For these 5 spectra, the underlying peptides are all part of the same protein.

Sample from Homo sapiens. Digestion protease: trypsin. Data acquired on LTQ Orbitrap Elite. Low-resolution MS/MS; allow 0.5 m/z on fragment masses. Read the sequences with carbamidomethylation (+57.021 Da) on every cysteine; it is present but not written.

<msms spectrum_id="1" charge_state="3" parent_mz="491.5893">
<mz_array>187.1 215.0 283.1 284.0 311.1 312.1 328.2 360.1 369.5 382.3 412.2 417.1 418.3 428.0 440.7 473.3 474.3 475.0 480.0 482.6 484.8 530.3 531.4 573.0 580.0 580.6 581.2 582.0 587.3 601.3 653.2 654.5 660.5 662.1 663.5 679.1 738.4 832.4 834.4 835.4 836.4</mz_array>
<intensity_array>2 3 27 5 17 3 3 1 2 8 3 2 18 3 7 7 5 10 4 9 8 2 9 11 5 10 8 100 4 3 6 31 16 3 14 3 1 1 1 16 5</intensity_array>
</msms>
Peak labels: 283.1 a2, 311.1 b2, 412.2 b3, 418.3 y7²⁺, 475.0 y8²⁺, 531.4 y9²⁺, 573.0 y10-H2O²⁺, 582.0 y10²⁺, 587.3 b10-H2O²⁺, 601.3 y5, 654.5 y11-H2O²⁺, 662.1 b11²⁺, 663.5 y11²⁺, 738.4 y6, 835.4 y7, 836.4 y7 13C
Assignment: FYTLIPHDFGMK[+4.0251]
Posterior probability: 0.99

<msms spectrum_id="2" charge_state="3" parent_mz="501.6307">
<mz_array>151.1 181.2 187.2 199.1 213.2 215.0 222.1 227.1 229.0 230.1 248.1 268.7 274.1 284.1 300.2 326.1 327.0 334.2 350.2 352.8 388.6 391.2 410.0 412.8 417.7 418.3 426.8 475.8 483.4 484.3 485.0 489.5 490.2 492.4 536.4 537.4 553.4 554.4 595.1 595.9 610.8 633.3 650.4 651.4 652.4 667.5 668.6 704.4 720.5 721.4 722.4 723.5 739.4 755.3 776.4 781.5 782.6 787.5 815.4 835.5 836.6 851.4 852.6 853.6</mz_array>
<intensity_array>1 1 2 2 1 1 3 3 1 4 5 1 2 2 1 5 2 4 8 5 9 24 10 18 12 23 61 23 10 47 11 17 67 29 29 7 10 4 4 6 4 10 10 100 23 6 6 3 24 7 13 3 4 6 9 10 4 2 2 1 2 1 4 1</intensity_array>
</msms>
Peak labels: 222.1 y2, 230.1 b2, 334.2 b6²⁺, 350.2 y3, 391.2 b7²⁺, 417.7 b8-H2O²⁺, 426.8 b8²⁺, 484.3 b9²⁺, 536.4 y5, 537.4 y5 13C, 553.4 b5, 554.4 b5 13C, 633.3 y6-H2O, 650.4 b6-NH3, 651.4 y6, 652.4 y6 13C, 667.5 b6, 704.4 y7-H2O, 722.4 y7, 723.5 y7 13C, 781.5 b7, 782.6 b7 13C, 836.6 y8, 852.6 b8, 853.6 b8 13C
Assignment: K[+4.0251]PPLLNNADSVQAK[+4.0251]
Posterior probability: 0.99

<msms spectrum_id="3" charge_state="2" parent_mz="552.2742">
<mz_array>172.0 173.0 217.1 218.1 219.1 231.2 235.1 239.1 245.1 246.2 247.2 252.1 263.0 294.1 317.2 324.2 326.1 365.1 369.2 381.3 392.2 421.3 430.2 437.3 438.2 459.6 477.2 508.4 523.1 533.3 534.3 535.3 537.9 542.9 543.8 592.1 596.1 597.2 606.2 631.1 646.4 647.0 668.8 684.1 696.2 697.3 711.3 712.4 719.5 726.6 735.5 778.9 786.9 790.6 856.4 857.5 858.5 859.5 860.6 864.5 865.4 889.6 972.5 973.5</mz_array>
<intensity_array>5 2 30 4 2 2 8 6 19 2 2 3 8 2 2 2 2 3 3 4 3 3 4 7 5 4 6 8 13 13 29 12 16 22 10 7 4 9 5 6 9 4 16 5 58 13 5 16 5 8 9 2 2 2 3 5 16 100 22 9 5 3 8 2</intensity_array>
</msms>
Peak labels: 217.1 a2, 245.1 b2, 369.2 y3, 392.2 b3, 430.2 y7²⁺, 597.2 y5, 606.2 b5, 712.4 y6, 735.5 b6, 859.5 y7, 860.6 y7 13C, 972.5 y8, 973.5 y8 13C
Assignment: MIFDVESMK[+4.0251]
Posterior probability: 0.99

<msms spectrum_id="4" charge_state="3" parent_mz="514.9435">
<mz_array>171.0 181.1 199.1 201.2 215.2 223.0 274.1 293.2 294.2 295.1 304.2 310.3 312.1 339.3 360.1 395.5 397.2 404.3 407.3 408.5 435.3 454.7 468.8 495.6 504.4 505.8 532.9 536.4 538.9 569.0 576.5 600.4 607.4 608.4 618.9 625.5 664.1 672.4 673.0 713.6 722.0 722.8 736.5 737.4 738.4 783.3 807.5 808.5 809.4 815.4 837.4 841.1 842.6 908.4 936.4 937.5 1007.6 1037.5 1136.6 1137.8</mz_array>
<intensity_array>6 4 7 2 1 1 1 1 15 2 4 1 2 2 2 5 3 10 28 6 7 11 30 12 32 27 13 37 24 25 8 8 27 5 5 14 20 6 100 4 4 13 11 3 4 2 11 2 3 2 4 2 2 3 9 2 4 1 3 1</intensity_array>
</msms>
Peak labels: 199.1 b2, 294.2 y2, 304.2 y5²⁺, 404.3 b7²⁺, 407.3 y3, 468.8 b8²⁺, 495.6 b9-H2O²⁺ or b9-NH3²⁺, 504.4 b9²⁺, 536.4 y4, 569.0 b10²⁺, 607.4 y5, 608.4 y5 13C, 625.5 b11²⁺, 664.1 y11-H2O²⁺, 673.0 y11²⁺, 722.8 y12²⁺, 736.5 y6, 737.4 y6 13C, 807.5 b7, 808.5 b7 13C, 936.4 b8, 937.5 b8 13C, 1007.6 b9, 1136.6 b10
Assignment: VVDR[+6.0201]DSEEAEIIR[+6.0201]
Posterior probability: 0.99

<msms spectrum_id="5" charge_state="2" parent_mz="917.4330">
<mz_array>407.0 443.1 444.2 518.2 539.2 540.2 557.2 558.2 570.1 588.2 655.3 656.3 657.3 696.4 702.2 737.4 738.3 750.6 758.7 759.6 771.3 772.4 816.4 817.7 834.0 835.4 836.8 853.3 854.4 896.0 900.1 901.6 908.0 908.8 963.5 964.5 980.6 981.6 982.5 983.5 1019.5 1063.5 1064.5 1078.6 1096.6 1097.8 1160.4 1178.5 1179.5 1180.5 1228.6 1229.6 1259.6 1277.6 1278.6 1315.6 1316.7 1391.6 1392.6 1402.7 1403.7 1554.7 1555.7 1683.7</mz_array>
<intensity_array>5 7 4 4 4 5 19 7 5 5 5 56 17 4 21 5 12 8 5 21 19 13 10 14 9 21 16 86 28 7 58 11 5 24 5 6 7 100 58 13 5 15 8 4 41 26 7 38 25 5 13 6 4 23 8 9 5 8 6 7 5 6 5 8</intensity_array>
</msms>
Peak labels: 443.1 y3, 557.2 y4, 558.2 y4 13C, 588.2 b7-H2O, 656.3 y5, 657.3 y5 13C, 696.4 b14²⁺, 702.2 y12²⁺, 738.3 b8, 759.6 y13²⁺, 771.3 y6, 835.4 b9-H2O, 853.3 b9, 854.4 b9 13C, 963.5 y8-H2O, 964.5 y8-NH3, 981.6 y8, 982.5 y8 13C, 1063.5 b11, 1064.5 b11 13C, 1078.6 y9-H2O, 1096.6 y9, 1097.8 y9 13C, 1160.4 b12-H2O, 1178.5 b12, 1179.5 b12 13C, 1228.6 y10, 1229.6 y10 13C, 1259.6 b13-H2O, 1277.6 b13, 1278.6 b13 13C, 1315.6 y11, 1316.7 y11 13C, 1391.6 b14, 1392.6 b14 13C, 1402.7 y12, 1403.7 y12 13C, 1554.7 b15, 1555.7 b15 13C, 1683.7 b16
Assignment: GGSDDSSK[+4.0251]DPIDVNYEK[+4.0251]
Posterior probability: 0.99

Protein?
Poly [ADP-ribose] polymerase 1 (PARP1, P09874).

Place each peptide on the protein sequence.
MIFDVESMK (675-683), FYTLIPHDFGMK (736-747), KPPLLNNADSVQAK (748-761), GGSDDSSKDPIDVNYEK (780-796), VVDRDSEEAEIIR (803-815).

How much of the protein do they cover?
Sequence coverage is 6% (65 of 1014 residues).